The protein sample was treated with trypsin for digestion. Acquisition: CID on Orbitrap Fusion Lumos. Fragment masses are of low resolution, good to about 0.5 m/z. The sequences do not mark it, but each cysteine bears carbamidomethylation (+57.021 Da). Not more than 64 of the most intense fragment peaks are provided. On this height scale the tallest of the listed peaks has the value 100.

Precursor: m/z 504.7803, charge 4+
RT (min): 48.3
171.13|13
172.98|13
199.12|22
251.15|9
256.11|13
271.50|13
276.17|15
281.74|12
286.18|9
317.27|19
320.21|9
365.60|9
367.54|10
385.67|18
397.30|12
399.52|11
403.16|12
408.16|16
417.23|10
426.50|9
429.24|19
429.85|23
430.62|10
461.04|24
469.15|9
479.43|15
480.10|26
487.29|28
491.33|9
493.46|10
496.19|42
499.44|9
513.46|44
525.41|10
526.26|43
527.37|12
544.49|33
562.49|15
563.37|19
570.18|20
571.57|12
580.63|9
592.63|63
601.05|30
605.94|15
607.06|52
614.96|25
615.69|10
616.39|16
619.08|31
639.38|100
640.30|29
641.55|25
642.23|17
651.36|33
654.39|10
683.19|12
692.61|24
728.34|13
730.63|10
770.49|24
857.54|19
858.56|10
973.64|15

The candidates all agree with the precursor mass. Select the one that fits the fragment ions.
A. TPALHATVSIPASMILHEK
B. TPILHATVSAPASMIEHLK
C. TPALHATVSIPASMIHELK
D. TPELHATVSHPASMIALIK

Select B (TPILHATVSAPASMIEHLK). Number of matched b and y ions: 18 for A, 25 for B, 17 for C and 10 for D.

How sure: 99%
Fragment matches: a2 171.13; b2 199.12; b5^2 281.74; b6^2 317.27; y5^2 320.21; y3 397.30; b8^2 417.23; y7^2 429.24; b9^2 461.04; b10-18^2 487.29; b10^2 496.19; y9^2 513.46; y4 526.26; y4 isotope 527.37; y11^2 592.63; y17^3 607.06; b13-18^2 614.96; y5 639.38; y5 isotope 640.30; y13^2 692.61; y6 770.49; y7 857.54; y7 isotope 858.56